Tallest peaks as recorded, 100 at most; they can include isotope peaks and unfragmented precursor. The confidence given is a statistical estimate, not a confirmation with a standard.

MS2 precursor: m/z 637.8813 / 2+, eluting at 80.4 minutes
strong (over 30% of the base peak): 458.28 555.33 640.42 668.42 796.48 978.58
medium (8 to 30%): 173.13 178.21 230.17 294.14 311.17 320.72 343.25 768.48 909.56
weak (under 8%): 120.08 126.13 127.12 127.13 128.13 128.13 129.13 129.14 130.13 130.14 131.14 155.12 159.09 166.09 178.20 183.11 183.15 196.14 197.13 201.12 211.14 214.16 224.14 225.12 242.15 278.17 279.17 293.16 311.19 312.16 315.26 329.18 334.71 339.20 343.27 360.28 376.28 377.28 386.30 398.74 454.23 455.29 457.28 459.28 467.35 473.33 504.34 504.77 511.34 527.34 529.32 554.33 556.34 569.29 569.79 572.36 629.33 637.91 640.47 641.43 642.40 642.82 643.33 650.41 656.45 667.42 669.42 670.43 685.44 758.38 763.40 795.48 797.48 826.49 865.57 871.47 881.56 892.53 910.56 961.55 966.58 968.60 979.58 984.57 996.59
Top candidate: (tmt)-LDPIQLSIF (almost certain)
Calculated monoisotopic mass: 1273.7485 Da
Precursor error: -0.3 ppm
Bond coverage: 8 of 8
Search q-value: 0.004
Protein: 5-oxoprolinase (Oplah, Q8K010)
Organism: Mus musculus
Ions assigned: F immonium = 120.08 | reporter = 126.13 | reporter = 127.12 | reporter = 127.13 | reporter = 128.13 | reporter = 128.13 | reporter = 129.13 | reporter = 129.14 | reporter = 130.13 | reporter = 130.14 | reporter = 131.14 | y1 = 166.09 | int. LS-CO = 173.13 | int. LS-H2O = 183.11 | int. PI-CO = 183.15 | int. LS = 201.12 | int. PI = 211.14 | int. IQ-CO = 214.16 | intact tag = 230.17 | int. IQ = 242.15 | y2 = 279.17 | int. QLS-H2O = 311.17 | a1 = 315.26 | int. QLS = 329.18 | int. PIQ = 339.20 | b1 = 343.25 | int. DPIQ = 454.23 | b2 = 458.28 | b2 13C = 459.28 | a3 = 527.34 | b3 = 555.33 | b3 13C = 556.34 | a4 = 640.42 | a4 13C = 641.43 | b4-H2O = 650.41 | b4 = 668.42 | b4 13C = 669.42 | a5 = 768.48 | b5 = 796.48 | b5 13C = 797.48 | a6 = 881.56 | b6-NH3 = 892.53 | b6 = 909.56 | b6 13C = 910.56 | a7 = 968.60 | b7-H2O = 978.58 | b7-H2O 13C = 979.58 | b7 = 996.59

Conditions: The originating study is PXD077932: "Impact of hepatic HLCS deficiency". This one is from Mus musculus. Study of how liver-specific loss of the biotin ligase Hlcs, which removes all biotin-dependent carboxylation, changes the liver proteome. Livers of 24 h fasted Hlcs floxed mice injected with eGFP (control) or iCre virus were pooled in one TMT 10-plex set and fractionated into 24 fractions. The sample: run type: fraction series; material: liver; genotype: Hlcs floxed; time: 24 h fasted; tmt mix: eGFP-injected control and iCre-injected Hlcs liver knockout; fraction: 10. Digestion of the proteins employed trypsin. Acquisition: HCD on Orbitrap Fusion Lumos.